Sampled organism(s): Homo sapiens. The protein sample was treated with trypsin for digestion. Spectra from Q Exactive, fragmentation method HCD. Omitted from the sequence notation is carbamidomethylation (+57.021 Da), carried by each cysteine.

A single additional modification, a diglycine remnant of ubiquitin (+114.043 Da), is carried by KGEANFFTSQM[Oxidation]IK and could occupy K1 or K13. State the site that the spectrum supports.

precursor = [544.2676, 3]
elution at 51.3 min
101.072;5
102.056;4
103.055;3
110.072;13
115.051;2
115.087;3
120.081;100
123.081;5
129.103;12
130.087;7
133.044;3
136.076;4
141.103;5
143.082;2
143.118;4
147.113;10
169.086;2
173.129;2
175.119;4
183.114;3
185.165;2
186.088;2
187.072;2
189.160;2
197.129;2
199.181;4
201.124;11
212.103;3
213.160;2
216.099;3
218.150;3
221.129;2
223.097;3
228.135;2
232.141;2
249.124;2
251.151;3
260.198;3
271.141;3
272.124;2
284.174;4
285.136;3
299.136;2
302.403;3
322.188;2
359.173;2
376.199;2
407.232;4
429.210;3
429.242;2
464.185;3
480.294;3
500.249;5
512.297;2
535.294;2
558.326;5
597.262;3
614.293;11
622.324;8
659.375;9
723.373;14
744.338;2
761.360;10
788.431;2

K1 bears the modification, and the peptide is K[GG]GEANFFTSQM[Oxidation]IK. The modification must be on K1, not on K13, to fit y_1 at 147.113, y_6 at 723.373 and b_6 at 761.360.

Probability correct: 99%
Ion assignments: 101.072 (Imm-Q), 102.056 (Imm-E), 120.081 (Imm-F), 129.103 (y_1-18), 130.087 (y_1-17), 147.113 (y_1), 186.088 (internal AN), 187.072 (internal GE), 216.099 (internal SQ), 221.129 (internal FT-28), 249.124 (internal FT), 260.198 (y_2), 299.136 (b_5-17^2+), 407.232 (y_3), 429.210 (b_3), 464.185 (internal TSQM[Oxidation]), 500.249 (b_4), 535.294 (y_4), 558.326 (y_5-64), 597.262 (b_5-17), 614.293 (b_5), 622.324 (y_5), 659.375 (y_6-64), 723.373 (y_6), 744.338 (b_6-17), 761.360 (b_6)